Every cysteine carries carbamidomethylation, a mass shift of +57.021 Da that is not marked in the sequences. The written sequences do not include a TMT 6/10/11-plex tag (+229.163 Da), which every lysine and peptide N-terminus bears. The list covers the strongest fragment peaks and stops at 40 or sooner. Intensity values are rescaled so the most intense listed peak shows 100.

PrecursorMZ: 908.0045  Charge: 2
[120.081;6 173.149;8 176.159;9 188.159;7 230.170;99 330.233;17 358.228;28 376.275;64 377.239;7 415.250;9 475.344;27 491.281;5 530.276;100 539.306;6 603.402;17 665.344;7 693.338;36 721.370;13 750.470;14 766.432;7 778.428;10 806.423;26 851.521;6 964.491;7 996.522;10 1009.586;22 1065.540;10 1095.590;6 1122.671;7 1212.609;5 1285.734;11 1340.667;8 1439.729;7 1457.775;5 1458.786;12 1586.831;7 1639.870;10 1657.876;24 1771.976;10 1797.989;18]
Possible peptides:
1. QGDYITGTFQVK (99%)
Mods: only the fixed ones; Molecular formula: C77[13C]8H133N17[15N]2O24; Monoisotopic mass: 1813.9980 Da; Explained intensity: 78%; Order not fixed by the main ion series: T6-G7
Identified fragments: y1 = 376.275 | y2 = 475.344 | y3 = 603.402 | y4 = 750.470 | y5 = 851.521 | y7 = 1009.586 | y8 = 1122.671 | y9 = 1285.734 | y11 = 1457.775 | b1 = 358.228 | b2 = 415.250 | b3 = 530.276 | b4 = 693.338 | b5 = 806.423 | b7 = 964.491 | b8 = 1065.540 | b9 = 1212.609 | b10 = 1340.667 | b11 = 1439.729 | a1 = 330.233 | a4 = 665.344 | a5 = 778.428 | immonium F = 120.081 | whole tag = 230.170

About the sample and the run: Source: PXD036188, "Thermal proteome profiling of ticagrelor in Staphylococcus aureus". The biological source of the sample is Staphylococcus aureus. Cells or lysate treated with ticagrelor doses, heated across a temperature range; soluble protein collected, processed by modified SP3, trypsin-digested, TMT-labelled, analysed by shotgun LC-MS/MS on a Q Exactive Orbitrap. Sample details: tmt mix: ticagrelor doses and temperatures (2D thermal proteome profiling). The digesting enzyme was trypsin. Spectra were acquired on Q Exactive.